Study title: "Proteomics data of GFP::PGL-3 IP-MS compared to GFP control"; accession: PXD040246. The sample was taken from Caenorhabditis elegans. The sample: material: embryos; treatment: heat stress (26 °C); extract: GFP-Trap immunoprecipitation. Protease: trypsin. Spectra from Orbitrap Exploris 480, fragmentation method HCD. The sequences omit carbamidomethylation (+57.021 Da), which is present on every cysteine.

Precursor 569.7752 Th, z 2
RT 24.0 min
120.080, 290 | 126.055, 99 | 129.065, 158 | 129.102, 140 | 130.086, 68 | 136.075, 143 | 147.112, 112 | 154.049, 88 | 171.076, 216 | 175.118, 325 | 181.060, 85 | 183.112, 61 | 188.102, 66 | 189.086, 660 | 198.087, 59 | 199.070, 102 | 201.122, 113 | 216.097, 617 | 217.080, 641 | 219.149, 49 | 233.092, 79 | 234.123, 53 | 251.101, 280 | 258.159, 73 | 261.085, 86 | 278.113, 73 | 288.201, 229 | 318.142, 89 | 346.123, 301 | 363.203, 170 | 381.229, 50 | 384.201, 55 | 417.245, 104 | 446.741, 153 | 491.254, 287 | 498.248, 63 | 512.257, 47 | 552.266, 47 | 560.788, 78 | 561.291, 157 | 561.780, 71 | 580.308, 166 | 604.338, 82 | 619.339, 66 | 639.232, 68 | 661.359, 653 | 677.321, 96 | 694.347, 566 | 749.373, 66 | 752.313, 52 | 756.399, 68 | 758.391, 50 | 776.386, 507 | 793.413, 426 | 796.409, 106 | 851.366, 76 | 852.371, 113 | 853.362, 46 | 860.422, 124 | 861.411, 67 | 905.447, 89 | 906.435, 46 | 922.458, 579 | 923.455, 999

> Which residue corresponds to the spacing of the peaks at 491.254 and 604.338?
Observed 113.084, residue mass 113.084, matched to leucine or isoleucine (L/I).

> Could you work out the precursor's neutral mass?
By the relation M = (m/z − 1.00728) × 2, M is 1137.536 Da.

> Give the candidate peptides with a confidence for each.
  TNFDGLQSTR (high, 99%)

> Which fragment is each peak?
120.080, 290 immonium F | 126.055, 99 unknown | 129.065, 158 unknown | 129.102, 140 unknown | 130.086, 68 unknown | 136.075, 143 unknown | 147.112, 112 unknown | 154.049, 88 unknown | 171.076, 216 unknown | 175.118, 325 y1 | 181.060, 85 unknown | 183.112, 61 unknown | 188.102, 66 a2 | 189.086, 660 unknown | 198.087, 59 b2-18 | 199.070, 102 b2-17 | 201.122, 113 unknown | 216.097, 617 b2 | 217.080, 641 unknown | 219.149, 49 unknown | 233.092, 79 unknown | 234.123, 53 unknown | 251.101, 280 unknown | 258.159, 73 unknown | 261.085, 86 unknown | 278.113, 73 unknown | 288.201, 229 unknown | 318.142, 89 unknown | 346.123, 301 unknown | 363.203, 170 unknown | 381.229, 50 unknown | 384.201, 55 unknown | 417.245, 104 unknown | 446.741, 153 unknown | 491.254, 287 y4 | 498.248, 63 unknown | 512.257, 47 unknown | 552.266, 47 unknown | 560.788, 78 unknown | 561.291, 157 unknown | 561.780, 71 unknown | 580.308, 166 unknown | 604.338, 82 y5 | 619.339, 66 unknown | 639.232, 68 unknown | 661.359, 653 y6 | 677.321, 96 unknown | 694.347, 566 unknown | 749.373, 66 unknown | 752.313, 52 unknown | 756.399, 68 unknown | 758.391, 50 unknown | 776.386, 507 y7 | 793.413, 426 unknown | 796.409, 106 unknown | 851.366, 76 unknown | 852.371, 113 unknown | 853.362, 46 unknown | 860.422, 124 unknown | 861.411, 67 unknown | 905.447, 89 y8-18 | 906.435, 46 y8-17 | 922.458, 579 unknown | 923.455, 999 y8

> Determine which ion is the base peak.
m/z 923.455: y8, the last 8 residues (FDGLQSTR), charge 1+.

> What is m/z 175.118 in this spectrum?
m/z 175.118 is labelled y1, which refers to the last residue (R), charge 1+.

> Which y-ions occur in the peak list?
y1, y4, y5, y6, y7 and y8.

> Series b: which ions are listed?
b2.